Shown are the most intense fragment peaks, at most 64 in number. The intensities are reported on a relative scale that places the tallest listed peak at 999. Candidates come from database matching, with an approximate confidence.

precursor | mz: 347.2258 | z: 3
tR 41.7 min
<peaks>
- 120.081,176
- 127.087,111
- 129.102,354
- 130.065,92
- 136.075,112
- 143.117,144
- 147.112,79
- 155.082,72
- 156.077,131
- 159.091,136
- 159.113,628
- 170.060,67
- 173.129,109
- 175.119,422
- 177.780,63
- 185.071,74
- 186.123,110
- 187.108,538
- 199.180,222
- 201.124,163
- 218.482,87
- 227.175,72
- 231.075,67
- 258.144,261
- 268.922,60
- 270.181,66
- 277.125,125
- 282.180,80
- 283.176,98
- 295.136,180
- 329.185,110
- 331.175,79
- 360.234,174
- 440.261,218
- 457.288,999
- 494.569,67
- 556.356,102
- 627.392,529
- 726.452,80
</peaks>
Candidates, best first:
* ILSVAVPGKR	weak, 50%
* LLSVAVPGKR	weak, 50%
Measured neutral mass: 1038.656 Da
Labelled peaks, assuming the first:
mz,ion
175.119,y1
360.234,y3
457.288,y4
556.356,y5
627.392,y6
726.452,y7
227.175,b2
440.261,y4-NH3
199.180,a2
258.144,int(SVA)
270.181,int(VAV)
283.176,int(PGK)

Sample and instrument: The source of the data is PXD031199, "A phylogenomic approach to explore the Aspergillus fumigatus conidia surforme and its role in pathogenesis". The sample: material: conidial surface peptides (trypsin shaving); medium: potato dextrose agar. The enzyme used for digestion was trypsin. Spectrometer: Q Exactive HF.